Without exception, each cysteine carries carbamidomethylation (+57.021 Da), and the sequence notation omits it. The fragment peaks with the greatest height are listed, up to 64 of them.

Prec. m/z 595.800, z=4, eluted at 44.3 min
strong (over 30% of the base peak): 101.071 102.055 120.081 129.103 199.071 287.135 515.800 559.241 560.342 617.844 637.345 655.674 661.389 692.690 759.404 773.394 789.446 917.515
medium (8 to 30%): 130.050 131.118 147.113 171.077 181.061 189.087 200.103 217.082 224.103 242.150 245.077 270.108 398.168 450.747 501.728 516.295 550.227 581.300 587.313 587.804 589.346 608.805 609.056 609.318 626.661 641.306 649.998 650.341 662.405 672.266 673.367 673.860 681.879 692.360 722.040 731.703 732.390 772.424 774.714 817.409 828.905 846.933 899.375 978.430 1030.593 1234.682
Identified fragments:
m/z 147.113: y1
m/z 560.342: y5
m/z 661.389: y6
m/z 789.446: y7
m/z 917.515: y8
m/z 1030.593: y9
m/z 515.800: y9^2+
m/z 1234.682: y11
m/z 617.844: y11^2+
m/z 681.879: y12^2+
m/z 846.933: y15^2+
m/z 626.661: y17^3+
m/z 655.674: y18^3+
m/z 722.040: y20^3+
m/z 217.082: b2
m/z 129.103: y1-H2O
m/z 772.424: y7-NH3
m/z 450.747: y8-NH3^2+
m/z 673.367: y12-NH3^2+
m/z 199.071: b2-H2O
m/z 270.108: b3-H2O
m/z 398.168: b4-H2O
m/z 102.055: a1
m/z 189.087: a2
m/z 200.103: internal AQ
m/z 242.150: internal LQ
m/z 287.135: internal SAQ
m/z 101.071: imm. Q
m/z 120.081: imm. F
Proposed sequence: ESAQSGKDNTQGFLQQTGEKVK
P(correct): 99%
Mods: none
Formula: C99H162N30O38
Theoretical neutral mass: 2379.1666 Da
Share of listed intensity explained: 58%
Bonds covered: 12 of 21
Neutral mass: 2379.171 Da
Stretches of unproven order: E1-S2, A3-Q4, G6-K7, D8-T10, G12-F13, G18-V21

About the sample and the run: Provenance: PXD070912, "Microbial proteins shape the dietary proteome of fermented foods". Experimental condition: material: tempeh; extract: SDS lysate, S-Trap tryptic peptides. Enzymatic digestion was performed using trypsin. Acquisition: HCD on Orbitrap Exploris 480.